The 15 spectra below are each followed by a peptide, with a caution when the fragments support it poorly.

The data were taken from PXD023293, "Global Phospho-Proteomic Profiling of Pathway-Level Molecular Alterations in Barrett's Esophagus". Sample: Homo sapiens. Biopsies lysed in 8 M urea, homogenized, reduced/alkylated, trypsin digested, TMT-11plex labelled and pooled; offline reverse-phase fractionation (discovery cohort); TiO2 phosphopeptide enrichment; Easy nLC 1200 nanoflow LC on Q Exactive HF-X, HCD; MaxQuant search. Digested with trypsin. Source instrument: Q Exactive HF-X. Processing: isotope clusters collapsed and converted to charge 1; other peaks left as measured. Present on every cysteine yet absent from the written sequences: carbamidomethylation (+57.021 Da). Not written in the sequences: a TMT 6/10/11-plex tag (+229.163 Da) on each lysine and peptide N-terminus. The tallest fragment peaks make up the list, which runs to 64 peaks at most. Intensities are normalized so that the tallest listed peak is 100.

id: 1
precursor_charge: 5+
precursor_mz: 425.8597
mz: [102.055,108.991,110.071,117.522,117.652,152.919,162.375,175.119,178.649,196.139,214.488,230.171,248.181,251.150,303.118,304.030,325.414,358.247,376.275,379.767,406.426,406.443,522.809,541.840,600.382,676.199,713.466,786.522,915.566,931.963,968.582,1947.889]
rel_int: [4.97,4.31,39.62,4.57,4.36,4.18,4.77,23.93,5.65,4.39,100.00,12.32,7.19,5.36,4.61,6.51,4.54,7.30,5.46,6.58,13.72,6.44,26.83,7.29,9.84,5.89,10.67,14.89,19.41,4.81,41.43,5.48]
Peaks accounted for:
m/z 175.12: y1 +R
m/z 968.58: y6
m/z 358.25: b2++ +KQ
m/z 786.52: b3 +A
m/z 915.57: b4 +E
m/z 522.81: b5++ +E
m/z 251.15: internal-LH
m/z 102.06: Imm-E
m/z 110.07: Imm-H
m/z 230.17: tag ion
Candidate sequences:
  KQAEEIGEKLHR, 99%
Share of listed intensity explained: 46%
Backbone bonds with an ion: 6 of 11
Measured neutral mass: 2124.262 Da
Residues the ladder does not order: K1-Q2, G7-H11

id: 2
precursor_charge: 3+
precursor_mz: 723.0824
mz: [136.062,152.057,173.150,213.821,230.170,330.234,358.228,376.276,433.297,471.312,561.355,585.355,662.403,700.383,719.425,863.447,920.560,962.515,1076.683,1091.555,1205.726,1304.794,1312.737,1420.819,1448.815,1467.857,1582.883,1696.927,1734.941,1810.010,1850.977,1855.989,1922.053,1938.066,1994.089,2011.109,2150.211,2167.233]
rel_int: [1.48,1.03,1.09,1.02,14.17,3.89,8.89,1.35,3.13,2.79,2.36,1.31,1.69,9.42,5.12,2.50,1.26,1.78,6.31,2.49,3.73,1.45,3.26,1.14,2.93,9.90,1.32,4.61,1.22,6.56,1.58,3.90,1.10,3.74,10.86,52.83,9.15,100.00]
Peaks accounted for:
m/z 376.28: y1 +K
m/z 433.30: y2 +G
m/z 561.36: y3 +Q
m/z 662.40: y4 +T
m/z 719.43: y5 +G
m/z 1076.68: y6 +K
m/z 1205.73: y7 +E
m/z 1304.79: y8 +V
m/z 1467.86: y9 +Y
m/z 1582.88: y10 +D
m/z 1696.93: y11 +N
m/z 1810.01: y12 +I
m/z 358.23: b1 +Q
m/z 471.31: b2 +I
m/z 585.36: b3 +N
m/z 700.38: b4 +D
m/z 863.45: b5 +Y
m/z 962.52: b6 +V
m/z 1091.56: b7 +E
m/z 1448.82: b8 +K
m/z 1734.94: b11 +GTQ
m/z 330.23: a1
m/z 1420.82: a8
m/z 2167.23: precursor
m/z 230.17: tag ion
Candidate sequences:
  QINDYVEKGTQGK, 99%
Share of listed intensity explained: 68%
Backbone bonds with an ion: 12 of 12
Measured neutral mass: 2166.225 Da
Residues the ladder does not order: none

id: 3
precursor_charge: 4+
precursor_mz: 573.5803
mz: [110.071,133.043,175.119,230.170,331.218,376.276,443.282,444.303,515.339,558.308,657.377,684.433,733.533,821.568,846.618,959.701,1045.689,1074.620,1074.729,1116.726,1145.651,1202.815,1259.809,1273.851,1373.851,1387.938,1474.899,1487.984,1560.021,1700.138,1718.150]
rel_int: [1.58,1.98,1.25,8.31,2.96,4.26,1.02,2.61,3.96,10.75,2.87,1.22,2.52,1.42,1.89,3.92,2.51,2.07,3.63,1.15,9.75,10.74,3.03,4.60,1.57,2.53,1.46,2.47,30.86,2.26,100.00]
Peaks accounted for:
m/z 376.28: y1 +K
m/z 733.53: y2 +K
m/z 846.62: y3 +I
m/z 959.70: y4 +L
m/z 1074.73: y5 +D
m/z 1259.81: y7 +GQ
m/z 1373.85: y8 +N
m/z 1474.90: y9 +T
m/z 443.28: b2 +VN
m/z 558.31: b3 +D
m/z 657.38: b4 +V
m/z 133.04: Imm-C(cam)
m/z 230.17: tag ion
Candidate sequences:
  VNDVCTNGQDLIKK, 99%
Share of listed intensity explained: 20%
Backbone bonds with an ion: 11 of 13
Measured neutral mass: 2290.292 Da
Residues the ladder does not order: V1-N2, G8-Q9

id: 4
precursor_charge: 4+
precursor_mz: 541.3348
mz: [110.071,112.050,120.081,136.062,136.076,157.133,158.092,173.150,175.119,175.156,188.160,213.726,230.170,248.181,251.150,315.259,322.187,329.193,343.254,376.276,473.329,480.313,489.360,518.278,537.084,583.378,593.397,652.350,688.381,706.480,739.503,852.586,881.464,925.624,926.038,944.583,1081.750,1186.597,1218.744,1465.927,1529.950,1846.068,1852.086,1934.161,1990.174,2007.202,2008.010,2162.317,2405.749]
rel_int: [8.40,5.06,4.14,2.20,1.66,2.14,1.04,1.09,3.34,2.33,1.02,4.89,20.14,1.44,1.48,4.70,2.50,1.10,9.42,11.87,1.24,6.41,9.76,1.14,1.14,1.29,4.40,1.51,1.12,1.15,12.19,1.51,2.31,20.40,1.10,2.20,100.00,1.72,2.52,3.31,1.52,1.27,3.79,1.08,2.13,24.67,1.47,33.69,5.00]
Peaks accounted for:
m/z 376.28: y1 +K
m/z 1218.74: y6
m/z 944.58: b4
m/z 1529.95: b7 +KVE
m/z 537.08: precursor-NH3++++
m/z 2162.32: precursor
m/z 230.17: tag ion
Candidate sequences:
  KLEDKVEQEK, 90%
Share of listed intensity explained: 21%
Backbone bonds with an ion: 3 of 9
Measured neutral mass: 2161.310 Da
Residues the ladder does not order: K1-D4, K5-E7, Q8-E9

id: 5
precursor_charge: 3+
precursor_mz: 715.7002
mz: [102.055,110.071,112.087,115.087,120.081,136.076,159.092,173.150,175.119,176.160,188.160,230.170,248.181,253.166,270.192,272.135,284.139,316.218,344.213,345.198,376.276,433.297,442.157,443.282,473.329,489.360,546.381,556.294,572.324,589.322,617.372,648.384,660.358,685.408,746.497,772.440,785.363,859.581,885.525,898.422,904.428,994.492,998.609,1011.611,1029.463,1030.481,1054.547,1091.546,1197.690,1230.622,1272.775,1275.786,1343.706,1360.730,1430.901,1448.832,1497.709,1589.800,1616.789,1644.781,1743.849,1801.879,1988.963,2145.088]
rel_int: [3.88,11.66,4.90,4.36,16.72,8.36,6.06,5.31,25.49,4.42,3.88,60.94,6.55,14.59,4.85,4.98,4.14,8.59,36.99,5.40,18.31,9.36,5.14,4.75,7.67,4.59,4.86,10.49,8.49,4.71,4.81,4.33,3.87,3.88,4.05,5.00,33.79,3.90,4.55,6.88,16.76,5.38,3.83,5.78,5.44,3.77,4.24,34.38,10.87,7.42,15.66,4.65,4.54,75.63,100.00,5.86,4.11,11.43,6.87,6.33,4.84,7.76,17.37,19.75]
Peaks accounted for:
m/z 175.12: y1 +R
m/z 648.38: y5
m/z 994.49: y7 +WC
m/z 1091.55: y8 +P
m/z 1360.73: y10 +IR
m/z 1589.80: y12 +ND
m/z 1801.88: y14 +PD
m/z 344.21: b1 +N
m/z 556.29: b3 +PD
m/z 785.36: b5 +ND
m/z 1054.55: b7 +IR
m/z 1497.71: b10 +PWC
m/z 1644.78: b11 +F
m/z 1743.85: b12 +V
m/z 272.14: y2-NH3
m/z 1230.62: y9-NH3
m/z 1343.71: y10-NH3
m/z 316.22: a1
m/z 1616.79: a11
m/z 2145.09: precursor
m/z 270.19: internal-IR
m/z 284.14: internal-PW
m/z 442.16: internal-PDND
m/z 112.09: Imm-R-NH3
m/z 120.08: Imm-F
m/z 159.09: Imm-W
m/z 230.17: tag ion
Candidate sequences:
  NPDNDIRPWCFVLNR, 99%
Share of listed intensity explained: 54%
Backbone bonds with an ion: 9 of 14
Measured neutral mass: 2144.079 Da
Residues the ladder does not order: P2-D3, N4-D5, I6-R7, W9-C10, L13-N14

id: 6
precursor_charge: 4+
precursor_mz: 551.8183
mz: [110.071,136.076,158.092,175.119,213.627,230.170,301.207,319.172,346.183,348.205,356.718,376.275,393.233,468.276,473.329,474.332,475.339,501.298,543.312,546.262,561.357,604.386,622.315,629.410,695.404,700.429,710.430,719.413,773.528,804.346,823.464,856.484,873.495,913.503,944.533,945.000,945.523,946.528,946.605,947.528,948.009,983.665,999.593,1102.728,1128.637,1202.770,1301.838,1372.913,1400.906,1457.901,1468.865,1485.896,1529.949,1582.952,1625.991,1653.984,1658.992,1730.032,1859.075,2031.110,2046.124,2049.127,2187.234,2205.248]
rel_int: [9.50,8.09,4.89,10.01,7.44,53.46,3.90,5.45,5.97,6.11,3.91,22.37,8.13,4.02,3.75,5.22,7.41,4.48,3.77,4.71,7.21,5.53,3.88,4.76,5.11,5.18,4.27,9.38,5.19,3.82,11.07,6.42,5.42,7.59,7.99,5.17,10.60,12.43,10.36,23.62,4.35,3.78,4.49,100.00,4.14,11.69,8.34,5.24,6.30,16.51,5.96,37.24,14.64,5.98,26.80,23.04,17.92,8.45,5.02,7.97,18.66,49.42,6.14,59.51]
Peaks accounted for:
m/z 175.12: y1 +R
m/z 346.18: y3 +NG
m/z 546.26: y5 +AE
m/z 804.35: y7 +EE
m/z 1202.77: b4
m/z 1301.84: b5 +V
m/z 1400.91: b6 +V
m/z 1529.95: b7 +E
m/z 1658.99: b8 +E
m/z 1730.03: b9 +A
m/z 1859.08: b10 +E
m/z 158.09: y1-NH3
m/z 1372.91: a6
m/z 230.17: tag ion
Candidate sequences:
  EKKEVVEEAENGR, 90%
Share of listed intensity explained: 20%
Backbone bonds with an ion: 8 of 12
Measured neutral mass: 2203.244 Da
Residues the ladder does not order: E1-E4, N11-G12

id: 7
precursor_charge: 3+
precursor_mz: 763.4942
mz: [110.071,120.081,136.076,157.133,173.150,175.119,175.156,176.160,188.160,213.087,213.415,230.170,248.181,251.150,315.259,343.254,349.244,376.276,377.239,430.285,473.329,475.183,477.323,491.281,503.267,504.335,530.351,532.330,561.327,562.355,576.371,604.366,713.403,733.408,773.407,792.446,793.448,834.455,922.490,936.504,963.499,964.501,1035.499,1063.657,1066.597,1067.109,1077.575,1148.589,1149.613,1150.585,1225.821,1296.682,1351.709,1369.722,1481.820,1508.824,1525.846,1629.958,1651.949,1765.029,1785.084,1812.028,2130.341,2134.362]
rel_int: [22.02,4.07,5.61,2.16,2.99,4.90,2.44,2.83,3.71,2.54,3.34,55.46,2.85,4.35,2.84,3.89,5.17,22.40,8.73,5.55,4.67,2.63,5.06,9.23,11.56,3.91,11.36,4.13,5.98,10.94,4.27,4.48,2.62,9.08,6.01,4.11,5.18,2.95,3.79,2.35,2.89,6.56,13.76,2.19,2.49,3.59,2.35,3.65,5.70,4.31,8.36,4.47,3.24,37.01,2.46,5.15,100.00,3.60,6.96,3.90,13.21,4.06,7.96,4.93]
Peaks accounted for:
m/z 175.12: y1 +R
m/z 1225.82: y9
m/z 1063.66: b5
m/z 532.33: b5++
m/z 136.08: Imm-Y
m/z 230.17: tag ion
Candidate sequences:
  YVVKDGKLPLLLSR, 60%
  anything else, 40%
Measured neutral mass: 2287.461 Da

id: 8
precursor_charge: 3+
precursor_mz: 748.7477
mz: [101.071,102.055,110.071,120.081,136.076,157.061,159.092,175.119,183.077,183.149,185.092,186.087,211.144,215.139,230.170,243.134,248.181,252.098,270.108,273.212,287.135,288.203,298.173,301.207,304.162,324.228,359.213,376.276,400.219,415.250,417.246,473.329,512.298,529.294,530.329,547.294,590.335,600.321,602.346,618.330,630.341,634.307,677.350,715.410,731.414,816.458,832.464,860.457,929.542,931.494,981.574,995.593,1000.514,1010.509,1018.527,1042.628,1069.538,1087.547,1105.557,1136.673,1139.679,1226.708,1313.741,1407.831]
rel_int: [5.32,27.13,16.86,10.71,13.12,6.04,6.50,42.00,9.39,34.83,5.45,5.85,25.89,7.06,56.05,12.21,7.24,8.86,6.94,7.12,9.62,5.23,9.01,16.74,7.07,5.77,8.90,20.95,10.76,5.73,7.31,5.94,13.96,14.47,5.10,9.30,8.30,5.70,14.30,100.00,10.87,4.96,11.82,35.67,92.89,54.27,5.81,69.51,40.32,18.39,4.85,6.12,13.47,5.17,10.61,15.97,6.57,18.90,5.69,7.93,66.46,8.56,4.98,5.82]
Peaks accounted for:
m/z 175.12: y1 +R
m/z 304.16: y2 +E
m/z 417.25: y3 +L
m/z 530.33: y4 +I
m/z 715.41: y6 +GQ
m/z 816.46: y7 +T
m/z 929.54: y8 +L
m/z 1042.63: y9 +L
m/z 1139.68: y10 +P
m/z 1226.71: y11 +S
m/z 1313.74: y12 +S
m/z 359.21: b1 +E
m/z 547.29: b3 +TS
m/z 618.33: b4 +A
m/z 731.41: b5 +L
m/z 860.46: b6 +E
m/z 931.49: b7 +A
m/z 1018.53: b8 +S
m/z 1105.56: b9 +S
m/z 287.14: y2-NH3
m/z 400.22: y3-NH3
m/z 600.32: b4-H2O
m/z 1000.51: b8-H2O
m/z 1087.55: b9-H2O
m/z 590.34: a4
m/z 832.46: a6
m/z 183.15: internal-PL-CO
m/z 185.09: internal-SP
m/z 186.09: internal-GQ
m/z 211.14: internal-PL
m/z 215.14: internal-LT
m/z 243.13: internal-LE
m/z 324.23: internal-PLL
m/z 101.07: Imm-Q
m/z 102.06: Imm-E
m/z 230.17: tag ion
Candidate sequences:
  ETSALEASSPLLTGQILER, 99%
Share of listed intensity explained: 77%
Backbone bonds with an ion: 16 of 18
Measured neutral mass: 2243.221 Da
Residues the ladder does not order: T2-S3, G14-Q15

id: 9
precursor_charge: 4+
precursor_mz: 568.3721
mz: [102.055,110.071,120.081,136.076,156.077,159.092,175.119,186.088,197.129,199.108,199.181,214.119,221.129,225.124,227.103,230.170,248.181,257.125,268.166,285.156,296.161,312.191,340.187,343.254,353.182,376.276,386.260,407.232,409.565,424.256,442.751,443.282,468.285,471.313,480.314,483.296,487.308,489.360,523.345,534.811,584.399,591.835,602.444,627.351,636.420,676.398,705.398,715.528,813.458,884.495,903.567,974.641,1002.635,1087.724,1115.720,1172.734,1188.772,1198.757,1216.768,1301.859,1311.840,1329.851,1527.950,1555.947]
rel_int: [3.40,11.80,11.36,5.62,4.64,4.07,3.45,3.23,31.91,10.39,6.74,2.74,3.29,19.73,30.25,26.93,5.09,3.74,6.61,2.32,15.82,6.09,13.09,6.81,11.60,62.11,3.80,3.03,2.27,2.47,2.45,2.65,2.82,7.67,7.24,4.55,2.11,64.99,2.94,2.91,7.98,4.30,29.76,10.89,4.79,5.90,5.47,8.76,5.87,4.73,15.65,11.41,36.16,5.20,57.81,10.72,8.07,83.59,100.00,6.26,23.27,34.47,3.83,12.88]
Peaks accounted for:
m/z 376.28: y1 +K
m/z 489.36: y2 +I
m/z 602.44: y3 +I
m/z 715.53: y4 +I
m/z 471.31: y6++ +PE
m/z 903.57: b4
m/z 1002.64: b5 +V
m/z 1115.72: b6 +L
m/z 1216.77: b7 +T
m/z 1329.85: b8 +I
m/z 1555.95: b10 +PE
m/z 443.28: b4-H2O++
m/z 1198.76: b7-H2O
m/z 1311.84: b8-H2O
m/z 974.64: a5
m/z 1087.72: a6
m/z 1188.77: a7
m/z 1301.86: a8
m/z 1527.95: a10
m/z 199.11: internal-PE-CO
m/z 227.10: internal-PE
m/z 312.19: internal-TIP
m/z 340.19: internal-IPE
m/z 102.06: Imm-E
m/z 230.17: tag ion
Candidate sequences:
  QKSTVLTIPEIIIK, 99%
Share of listed intensity explained: 72%
Backbone bonds with an ion: 9 of 13
Measured neutral mass: 2269.459 Da
Residues the ladder does not order: Q1-T4, P9-E10

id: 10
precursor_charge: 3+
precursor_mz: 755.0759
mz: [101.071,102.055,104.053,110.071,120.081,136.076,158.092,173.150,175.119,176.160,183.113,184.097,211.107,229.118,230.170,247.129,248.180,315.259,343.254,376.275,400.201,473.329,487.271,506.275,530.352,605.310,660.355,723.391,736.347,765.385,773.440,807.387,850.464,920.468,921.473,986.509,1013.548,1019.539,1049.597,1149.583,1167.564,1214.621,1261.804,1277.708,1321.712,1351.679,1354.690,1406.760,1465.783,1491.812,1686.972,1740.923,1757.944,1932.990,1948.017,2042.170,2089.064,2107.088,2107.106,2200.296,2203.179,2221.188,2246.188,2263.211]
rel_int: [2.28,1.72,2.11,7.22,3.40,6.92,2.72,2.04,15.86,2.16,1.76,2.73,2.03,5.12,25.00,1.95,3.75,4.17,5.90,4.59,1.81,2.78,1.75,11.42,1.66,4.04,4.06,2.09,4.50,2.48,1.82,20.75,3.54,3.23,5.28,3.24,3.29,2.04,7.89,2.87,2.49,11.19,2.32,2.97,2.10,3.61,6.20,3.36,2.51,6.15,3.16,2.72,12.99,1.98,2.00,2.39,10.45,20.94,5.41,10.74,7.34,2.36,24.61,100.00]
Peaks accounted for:
m/z 175.12: y1 +R
m/z 506.28: y4 +SMI
m/z 1049.60: y7 +KAD
m/z 1277.71: y9 +LD
m/z 487.27: b3 +AGE
m/z 986.51: b7
m/z 1214.62: b9 +LD
m/z 1757.94: b12 +KAD
m/z 158.09: y1-NH3
m/z 1740.92: b12-NH3
m/z 2263.21: precursor
m/z 102.06: Imm-E
m/z 104.05: Imm-M
m/z 230.17: tag ion
Candidate sequences:
  AGEVERDLDKADSMIR, 90%
Share of listed intensity explained: 45%
Backbone bonds with an ion: 5 of 15
Measured neutral mass: 2262.206 Da
Residues the ladder does not order: A1-E3, V4-D7, L8-D9, K10-D12, S13-I15

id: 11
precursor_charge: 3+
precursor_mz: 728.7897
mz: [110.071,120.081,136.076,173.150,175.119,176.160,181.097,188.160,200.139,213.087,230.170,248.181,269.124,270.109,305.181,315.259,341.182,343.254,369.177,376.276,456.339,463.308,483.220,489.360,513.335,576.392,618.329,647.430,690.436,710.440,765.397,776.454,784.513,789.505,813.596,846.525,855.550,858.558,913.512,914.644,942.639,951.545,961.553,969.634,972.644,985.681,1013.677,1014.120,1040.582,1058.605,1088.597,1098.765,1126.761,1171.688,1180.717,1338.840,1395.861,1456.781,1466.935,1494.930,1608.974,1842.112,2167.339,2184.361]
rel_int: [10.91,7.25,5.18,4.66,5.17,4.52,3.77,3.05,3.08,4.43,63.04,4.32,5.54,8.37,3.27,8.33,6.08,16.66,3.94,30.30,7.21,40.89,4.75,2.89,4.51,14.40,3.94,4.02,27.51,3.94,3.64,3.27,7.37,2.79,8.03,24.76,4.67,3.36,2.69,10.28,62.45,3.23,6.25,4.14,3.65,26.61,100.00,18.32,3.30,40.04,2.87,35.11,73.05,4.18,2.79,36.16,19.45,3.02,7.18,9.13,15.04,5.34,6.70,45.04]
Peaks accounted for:
m/z 376.28: y1 +K
m/z 463.31: y2 +S
m/z 576.39: y3 +I
m/z 690.44: y4 +N
m/z 789.51: y5 +V
m/z 846.53: y6 +G
m/z 961.55: y7 +D
m/z 1058.61: y8 +P
m/z 1171.69: y9 +L
m/z 1842.11: y13
m/z 343.25: b1 +I
m/z 456.34: b2 +I
m/z 813.60: b3 +K
m/z 942.64: b4 +E
m/z 1013.68: b5 +A
m/z 1126.76: b6 +L
m/z 1338.84: b8 +PD
m/z 1395.86: b9 +G
m/z 1494.93: b10 +V
m/z 1608.97: b11 +N
m/z 315.26: a1
m/z 914.64: a4
m/z 985.68: a5
m/z 1098.77: a6
m/z 1466.94: a10
m/z 2184.36: precursor
m/z 213.09: internal-PD
m/z 270.11: internal-PDG
m/z 369.18: internal-PDGV
m/z 483.22: internal-PDGVN
m/z 230.17: tag ion
Candidate sequences:
  IIKEALPDGVNISK, 99%
Share of listed intensity explained: 83%
Backbone bonds with an ion: 13 of 13
Measured neutral mass: 2183.347 Da
Residues the ladder does not order: none

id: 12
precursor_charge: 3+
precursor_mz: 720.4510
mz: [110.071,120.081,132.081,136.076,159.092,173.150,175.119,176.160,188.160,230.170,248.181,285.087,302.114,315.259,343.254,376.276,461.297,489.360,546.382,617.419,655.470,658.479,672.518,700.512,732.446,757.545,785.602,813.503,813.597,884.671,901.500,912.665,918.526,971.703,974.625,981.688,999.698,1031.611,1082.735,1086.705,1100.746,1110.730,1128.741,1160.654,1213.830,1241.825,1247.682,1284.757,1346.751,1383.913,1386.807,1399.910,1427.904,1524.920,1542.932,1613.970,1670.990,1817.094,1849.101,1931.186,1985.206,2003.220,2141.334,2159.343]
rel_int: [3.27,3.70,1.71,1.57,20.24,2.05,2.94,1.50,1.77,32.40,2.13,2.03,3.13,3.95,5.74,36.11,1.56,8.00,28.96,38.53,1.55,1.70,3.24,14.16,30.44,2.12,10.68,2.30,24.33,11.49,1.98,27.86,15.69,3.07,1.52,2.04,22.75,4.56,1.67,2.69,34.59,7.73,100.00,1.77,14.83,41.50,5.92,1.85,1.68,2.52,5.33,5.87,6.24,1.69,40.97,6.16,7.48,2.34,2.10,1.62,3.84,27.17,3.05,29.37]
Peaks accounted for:
m/z 376.28: y1 +K
m/z 489.36: y2 +I
m/z 546.38: y3 +G
m/z 617.42: y4 +A
m/z 732.45: y5 +D
m/z 918.53: y6 +W
m/z 1031.61: y7 +L
m/z 1160.65: y8 +E
m/z 1247.68: y9 +S
m/z 1346.75: y10 +V
m/z 1817.09: y12 +KL
m/z 343.25: b1 +L
m/z 700.51: b2 +K
m/z 813.60: b3 +L
m/z 912.67: b4 +V
m/z 999.70: b5 +S
m/z 1128.74: b6 +E
m/z 1241.83: b7 +L
m/z 1427.90: b8 +W
m/z 1542.93: b9 +D
m/z 1613.97: b10 +A
m/z 1670.99: b11 +G
m/z 901.50: y6-NH3
m/z 981.69: b5-H2O
m/z 1110.73: b6-H2O
m/z 1524.92: b9-H2O
m/z 315.26: a1
m/z 672.52: a2
m/z 785.60: a3
m/z 884.67: a4
m/z 971.70: a5
m/z 1100.75: a6
m/z 1213.83: a7
m/z 1399.91: a8
m/z 2159.34: precursor
m/z 302.11: internal-WD
m/z 159.09: Imm-W
m/z 230.17: tag ion
Candidate sequences:
  LKLVSELWDAGIK, 99%
Share of listed intensity explained: 89%
Backbone bonds with an ion: 12 of 12
Measured neutral mass: 2158.331 Da
Residues the ladder does not order: none

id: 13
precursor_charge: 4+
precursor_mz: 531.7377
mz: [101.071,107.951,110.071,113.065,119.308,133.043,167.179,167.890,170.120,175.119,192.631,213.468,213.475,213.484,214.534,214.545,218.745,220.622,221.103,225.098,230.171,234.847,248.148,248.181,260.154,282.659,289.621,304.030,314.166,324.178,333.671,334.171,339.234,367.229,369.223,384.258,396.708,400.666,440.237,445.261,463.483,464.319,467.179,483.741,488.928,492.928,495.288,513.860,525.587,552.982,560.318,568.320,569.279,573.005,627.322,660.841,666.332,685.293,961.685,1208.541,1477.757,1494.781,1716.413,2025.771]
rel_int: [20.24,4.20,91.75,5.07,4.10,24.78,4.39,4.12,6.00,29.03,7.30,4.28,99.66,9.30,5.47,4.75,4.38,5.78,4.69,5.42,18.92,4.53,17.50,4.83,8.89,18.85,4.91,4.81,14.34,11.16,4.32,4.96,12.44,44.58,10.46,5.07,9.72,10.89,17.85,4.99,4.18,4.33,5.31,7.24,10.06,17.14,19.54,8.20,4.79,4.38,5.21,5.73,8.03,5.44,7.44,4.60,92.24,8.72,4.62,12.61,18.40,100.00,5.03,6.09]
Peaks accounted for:
m/z 175.12: y1 +R
m/z 440.24: y4 +HAG
m/z 220.62: y4++
m/z 569.28: y5 +E
m/z 666.33: y6 +P
m/z 333.67: y6++
m/z 1208.54: y12
m/z 367.23: b1 +H
m/z 495.29: b2 +Q
m/z 248.15: b2++
m/z 339.23: a1
m/z 627.32: a3
m/z 101.07: Imm-Q
m/z 110.07: Imm-H
m/z 133.04: Imm-C(cam)
m/z 230.17: tag ion
Candidate sequences:
  HQCTCGSSSSHPEHAGR, 90%
Share of listed intensity explained: 45%
Backbone bonds with an ion: 7 of 16
Measured neutral mass: 2122.922 Da
Residues the ladder does not order: C3-C5, G6-H11, H14-G16

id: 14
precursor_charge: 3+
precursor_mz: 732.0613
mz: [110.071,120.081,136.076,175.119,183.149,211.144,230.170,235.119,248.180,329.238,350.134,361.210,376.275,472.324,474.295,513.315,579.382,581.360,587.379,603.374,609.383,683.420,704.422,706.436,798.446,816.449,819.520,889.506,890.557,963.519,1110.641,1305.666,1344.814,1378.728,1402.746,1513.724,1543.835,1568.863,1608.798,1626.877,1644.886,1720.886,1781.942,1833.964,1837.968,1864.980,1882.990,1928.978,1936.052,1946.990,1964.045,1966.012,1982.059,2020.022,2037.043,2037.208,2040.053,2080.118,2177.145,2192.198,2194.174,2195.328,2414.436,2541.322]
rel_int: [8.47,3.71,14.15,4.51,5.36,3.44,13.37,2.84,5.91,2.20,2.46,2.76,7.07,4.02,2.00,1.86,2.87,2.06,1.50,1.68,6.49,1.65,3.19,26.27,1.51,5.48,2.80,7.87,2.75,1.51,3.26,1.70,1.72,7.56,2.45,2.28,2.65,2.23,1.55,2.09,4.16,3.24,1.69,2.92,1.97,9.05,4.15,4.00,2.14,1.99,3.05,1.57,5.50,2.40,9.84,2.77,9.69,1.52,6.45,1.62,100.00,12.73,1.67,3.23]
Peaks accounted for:
m/z 376.28: y1 +K
m/z 889.51: y5
m/z 1378.73: y9
m/z 1720.89: y12 +LND
m/z 1833.96: y13 +L
m/z 361.21: b1 +M
m/z 474.30: b2 +L
m/z 587.38: b3 +L
m/z 816.45: b5 +ND
m/z 963.52: b6 +F
m/z 1305.67: b9 +LND
m/z 798.45: b5-H2O
m/z 2194.17: precursor
m/z 120.08: Imm-F
m/z 230.17: tag ion
Candidate sequences:
  MLLNDFLNDQNRDK, 90%
Share of listed intensity explained: 43%
Backbone bonds with an ion: 7 of 13
Measured neutral mass: 2193.162 Da
Residues the ladder does not order: N4-D5, L7-D9, Q10-D13

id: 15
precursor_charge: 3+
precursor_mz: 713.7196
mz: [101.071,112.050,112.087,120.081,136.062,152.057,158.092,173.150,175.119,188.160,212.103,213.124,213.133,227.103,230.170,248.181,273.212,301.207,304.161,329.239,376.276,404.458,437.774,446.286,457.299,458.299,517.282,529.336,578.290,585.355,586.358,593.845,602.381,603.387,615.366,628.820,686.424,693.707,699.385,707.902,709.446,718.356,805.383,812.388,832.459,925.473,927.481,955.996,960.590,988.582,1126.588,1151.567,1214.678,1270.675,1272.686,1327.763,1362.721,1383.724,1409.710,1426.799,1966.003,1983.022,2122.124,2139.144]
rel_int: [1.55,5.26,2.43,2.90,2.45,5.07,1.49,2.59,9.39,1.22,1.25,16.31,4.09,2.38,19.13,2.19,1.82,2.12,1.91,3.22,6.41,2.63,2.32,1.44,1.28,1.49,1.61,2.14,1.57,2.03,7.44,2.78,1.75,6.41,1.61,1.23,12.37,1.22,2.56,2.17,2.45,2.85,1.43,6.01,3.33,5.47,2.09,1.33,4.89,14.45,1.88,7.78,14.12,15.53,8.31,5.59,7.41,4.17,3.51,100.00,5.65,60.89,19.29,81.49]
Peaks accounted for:
m/z 175.12: y1 +R
m/z 578.29: y5
m/z 812.39: y7 +SF
m/z 925.47: y8 +I
m/z 1151.57: y10 +PE
m/z 517.28: b3 +GTE
m/z 437.77: b4++ +K
m/z 988.58: b5 +N
m/z 1214.68: b7 +PE
m/z 1327.76: b8 +I
m/z 707.90: b9++ +S
m/z 158.09: y1-NH3
m/z 699.39: b9-NH3++
m/z 960.59: a5
m/z 2139.14: precursor
m/z 101.07: Imm-Q
m/z 112.09: Imm-R-NH3
m/z 120.08: Imm-F
m/z 230.17: tag ion
Candidate sequences:
  GTEKNPEISFTQSSR, 90%
Share of listed intensity explained: 35%
Backbone bonds with an ion: 8 of 14
Measured neutral mass: 2138.137 Da
Residues the ladder does not order: G1-E3, P6-E7, T11-S14